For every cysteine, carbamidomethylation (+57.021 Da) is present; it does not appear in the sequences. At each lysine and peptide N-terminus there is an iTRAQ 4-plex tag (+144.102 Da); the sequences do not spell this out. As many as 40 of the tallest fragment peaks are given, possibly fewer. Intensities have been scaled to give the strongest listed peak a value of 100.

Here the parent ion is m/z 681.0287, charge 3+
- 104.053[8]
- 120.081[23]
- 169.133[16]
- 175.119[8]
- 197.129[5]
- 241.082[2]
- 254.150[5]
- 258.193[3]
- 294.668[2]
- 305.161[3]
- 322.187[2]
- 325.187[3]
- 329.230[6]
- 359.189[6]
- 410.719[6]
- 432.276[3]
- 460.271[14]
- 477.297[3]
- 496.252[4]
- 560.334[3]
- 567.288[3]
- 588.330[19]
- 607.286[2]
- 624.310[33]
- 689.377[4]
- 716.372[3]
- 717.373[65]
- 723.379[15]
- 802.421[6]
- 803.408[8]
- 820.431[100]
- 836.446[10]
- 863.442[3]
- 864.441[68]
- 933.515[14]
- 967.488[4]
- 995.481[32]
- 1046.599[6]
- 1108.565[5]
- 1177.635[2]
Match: LAMQEFMILPVGASSFR
Posterior probability: 0.99
Modifications: only the fixed ones | Elemental formula: C90[13C]3H149N22[15N]O24S2 | Precursor error: -0.8 ppm | Share of listed intensity explained: 96% | Bond coverage: 15 of 16 | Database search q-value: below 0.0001 | Measured neutral mass: 2040.064 Da | Order not shown by the fragments: none
Peak assignments:
- 104.053[8] "Imm-M"
- 120.081[23] "Imm-F"
- 169.133[16] "int(PV-28)"
- 175.119[8] "y1"
- 197.129[5] "int(PV)"
- 241.082[2] "?"
- 254.150[5] "int(PVG)"
- 258.193[3] "b1"
- 294.668[2] "?"
- 305.161[3] "y2-17"
- 322.187[2] "y2"
- 325.187[3] "int(PVGA)"
- 329.230[6] "b2"
- 359.189[6] "?"
- 410.719[6] "y8^2"
- 432.276[3] "a3"
- 460.271[14] "b3"
- 477.297[3] "?"
- 496.252[4] "y4"
- 560.334[3] "a4"
- 567.288[3] "y5"
- 588.330[19] "b4"
- 607.286[2] "y6-17"
- 624.310[33] "y6"
- 689.377[4] "a5"
- 716.372[3] "?"
- 717.373[65] "b5"
- 723.379[15] "y7"
- 802.421[6] "y8-18"
- 803.408[8] "y8-17"
- 820.431[100] "y8"
- 836.446[10] "a6"
- 863.442[3] "?"
- 864.441[68] "b6"
- 933.515[14] "y9"
- 967.488[4] "a7"
- 995.481[32] "b7"
- 1046.599[6] "y10"
- 1108.565[5] "b8"
- 1177.635[2] "y11"

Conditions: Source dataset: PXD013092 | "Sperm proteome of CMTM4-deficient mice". The sample originates from Mus musculus. Proteins were subjected to digestion with trypsin. The experiment used Q Exactive as its mass spectrometer.